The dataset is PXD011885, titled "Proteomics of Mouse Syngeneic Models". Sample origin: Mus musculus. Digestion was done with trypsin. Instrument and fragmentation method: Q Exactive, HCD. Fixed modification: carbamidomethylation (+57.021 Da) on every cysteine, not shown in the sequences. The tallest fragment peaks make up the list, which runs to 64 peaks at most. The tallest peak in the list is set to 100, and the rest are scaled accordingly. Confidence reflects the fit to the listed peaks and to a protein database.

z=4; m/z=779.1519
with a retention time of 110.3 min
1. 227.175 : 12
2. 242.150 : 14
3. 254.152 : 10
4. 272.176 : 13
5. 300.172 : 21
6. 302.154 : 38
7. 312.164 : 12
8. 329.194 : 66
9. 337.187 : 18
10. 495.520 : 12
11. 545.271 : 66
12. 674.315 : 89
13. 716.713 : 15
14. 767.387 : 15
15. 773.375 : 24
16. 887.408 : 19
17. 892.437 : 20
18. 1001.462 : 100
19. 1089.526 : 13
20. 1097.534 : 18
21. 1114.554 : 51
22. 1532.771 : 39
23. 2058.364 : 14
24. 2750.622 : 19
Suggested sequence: MAVAAQEGDAHPLGALPVGTLINNVESEPGR, 0.90
Molecular formula: C133H217N39O45S
Calculated mass: 3112.5611 Da
Intensity explained: 78%
Protein: Large ribosomal subunit protein uL2m (Mrpl2, Q9D773)
Residues: 173-203
Stretches of unproven order: M1-V3, A4-L16, P17-L21, S27-E28, P29-R31
Identified fragments: {"LI internal": 227.175, "AVA internal": 242.150, "PVG internal": 254.152, "b3": 302.154, "y3-NH3": 312.164, "y3": 329.194, "y5": 545.271, "y6": 674.315, "y7": 773.375, "y8": 887.408, "y9": 1001.462, "y10-NH3": 1097.534, "y10": 1114.554, "b16": 1532.771}